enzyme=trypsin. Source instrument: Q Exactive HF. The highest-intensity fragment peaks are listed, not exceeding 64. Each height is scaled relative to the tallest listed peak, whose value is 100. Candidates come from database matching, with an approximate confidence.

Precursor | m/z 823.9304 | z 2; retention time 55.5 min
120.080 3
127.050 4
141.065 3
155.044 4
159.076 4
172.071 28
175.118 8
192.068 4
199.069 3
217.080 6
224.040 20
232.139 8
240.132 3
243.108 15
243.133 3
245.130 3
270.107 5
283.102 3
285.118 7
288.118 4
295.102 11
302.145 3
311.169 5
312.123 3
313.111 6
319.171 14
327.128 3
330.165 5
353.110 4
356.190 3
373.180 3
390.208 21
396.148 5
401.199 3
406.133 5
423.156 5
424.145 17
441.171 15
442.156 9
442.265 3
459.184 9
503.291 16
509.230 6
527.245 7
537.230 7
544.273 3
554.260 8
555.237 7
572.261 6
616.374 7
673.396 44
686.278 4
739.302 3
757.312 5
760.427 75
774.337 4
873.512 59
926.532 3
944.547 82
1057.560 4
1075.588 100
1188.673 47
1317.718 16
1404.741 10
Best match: GNASEIMALSGLLASGR (99%)
Mods: none
Chemical formula: C68H119N21O24S
Calculated mass: 1645.8458 Da
Mass error: +0.3 ppm
Cleavages seen: 15 of 16
Assigned peaks: 175.118 = y1, 232.139 = y2, 319.171 = y3, 390.208 = y4, 503.291 = y5, 616.374 = y6, 673.396 = y7, 760.427 = y8, 873.512 = y9, 944.547 = y10, 1075.588 = y11, 1188.673 = y12, 1317.718 = y13, 1404.741 = y14, 172.071 = b2, 243.108 = b3, 459.184 = b5, 572.261 = b6, 774.337 = b8, 302.145 = y3-NH3, 373.180 = y4-NH3, 926.532 = y10-H2O, 155.044 = b2-NH3, 313.111 = b4-NH3, 441.171 = b5-H2O, 442.156 = b5-NH3, 555.237 = b6-NH3, 686.278 = b7-NH3, 757.312 = b8-NH3, 544.273 = a6, 141.065 = AS-H2O internal, 159.076 = AS internal, 199.069 = SE-H2O internal, 217.080 = SE internal, 243.133 = EI internal, 245.130 = IM internal, 270.107 = ASE-H2O internal, 288.118 = ASE internal, 330.165 = SEI internal, 401.199 = ASEI internal